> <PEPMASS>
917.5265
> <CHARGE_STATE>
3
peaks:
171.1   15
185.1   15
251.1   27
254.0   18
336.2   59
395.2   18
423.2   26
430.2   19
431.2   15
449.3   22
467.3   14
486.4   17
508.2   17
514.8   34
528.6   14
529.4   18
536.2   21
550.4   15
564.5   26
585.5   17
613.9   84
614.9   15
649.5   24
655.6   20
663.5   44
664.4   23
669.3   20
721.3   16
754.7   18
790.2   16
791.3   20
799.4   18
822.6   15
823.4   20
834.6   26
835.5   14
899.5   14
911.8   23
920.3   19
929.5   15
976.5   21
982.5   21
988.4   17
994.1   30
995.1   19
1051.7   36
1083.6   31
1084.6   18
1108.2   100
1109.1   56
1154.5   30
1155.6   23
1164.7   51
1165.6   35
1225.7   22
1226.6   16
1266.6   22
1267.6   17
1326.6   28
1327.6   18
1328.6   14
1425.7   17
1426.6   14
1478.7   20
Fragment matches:
- 467.3: y4
- 669.3: y6
- 982.5: y9
- 1083.6: y10
- 1154.5: y11
- 1225.7: y12
- 1425.7: y14
- 336.2: b3
- 449.3: b4
- 585.5: b10++
- 613.9: b11++
- 663.5: b12++
- 799.4: b15++
- 834.6: b16++
- 171.1: a2
- 791.3: b7 or y16++
- 976.5: b19-NH3++ or b19-H2O++
- 1326.6: y13 or y25++
- 911.8: precursor-H2O+++
- 1084.6: y10 13C
- 1155.6: y11 13C
- 1426.6: y14 13C
Likeliest peptide: VVHLLNDQHLGVVTAATSLITTLAQK[Label:13C(6)15N(2)] (0.99)
Mods: a heavy SILAC label on K26
Elemental formula: C116[13C]6H208N32[15N]2O37
Protein: AP-2 complex subunit alpha-2 (AP2A2, O94973)
Precursor neutral mass: 2749.558 Da
Order not fixed by the main ion series: V1-H3, L5-L10, V13-T14, S18-I20, L23-K26

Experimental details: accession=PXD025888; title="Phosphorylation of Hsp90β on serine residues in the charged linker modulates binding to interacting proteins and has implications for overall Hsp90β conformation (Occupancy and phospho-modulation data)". Biological source: Homo sapiens. The data come from Orbitrap Fusion. Low-resolution MS/MS; allow 0.5 m/z on fragment masses.